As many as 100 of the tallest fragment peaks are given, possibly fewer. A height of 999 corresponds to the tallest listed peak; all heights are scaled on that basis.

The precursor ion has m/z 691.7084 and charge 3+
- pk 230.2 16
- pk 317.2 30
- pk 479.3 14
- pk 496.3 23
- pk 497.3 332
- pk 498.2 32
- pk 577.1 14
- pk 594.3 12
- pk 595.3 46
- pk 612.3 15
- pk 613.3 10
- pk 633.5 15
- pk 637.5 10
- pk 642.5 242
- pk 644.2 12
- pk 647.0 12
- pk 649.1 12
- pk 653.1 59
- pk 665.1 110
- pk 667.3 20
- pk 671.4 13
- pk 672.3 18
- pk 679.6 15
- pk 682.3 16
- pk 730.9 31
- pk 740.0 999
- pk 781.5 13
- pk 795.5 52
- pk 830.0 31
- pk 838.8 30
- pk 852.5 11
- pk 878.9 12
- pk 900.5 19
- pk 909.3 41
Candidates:
  (tmt)-SPT(ph)PPPSSK(tmt)PSSIPR, probability 60%
  (tmt)-SPTPPPSSK(tmt)PSS(ph)IPR, probability 10%
  (tmt)-SPTPPPSSK(tmt)PS(ph)SIPR, probability 10%
  (tmt)-S(ph)PTPPPSSK(tmt)PSSIPR, probability 10%
The site of the modification is ambiguous.
Source protein: Transcription factor SPT20 homolog (SUPT20H, Q8NEM7)
Taxon: Homo sapiens
Precursor neutral mass: 2072.103 Da
Peak labels (top candidate):
  740.0 y12++
  497.3 b3-H3PO4
  642.5 y10++
  595.3 b3
  498.2 b3-H3PO4 iso1
  730.9 y12-H2O++
  830.0 y14-H3PO4++
  317.2 b1

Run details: Sample: Homo sapiens. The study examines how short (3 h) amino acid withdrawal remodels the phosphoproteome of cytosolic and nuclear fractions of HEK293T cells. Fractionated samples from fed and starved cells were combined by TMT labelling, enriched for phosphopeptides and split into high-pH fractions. Sample details: strain: HEK293T; material: cells; extract: phosphopeptide enrichment (Fe-NTA); fraction: 6. Protein cleavage by trypsin. Recorded with CID fragmentation (instrument: Orbitrap Fusion Lumos). Fragment masses are of low resolution, good to about 0.5 m/z.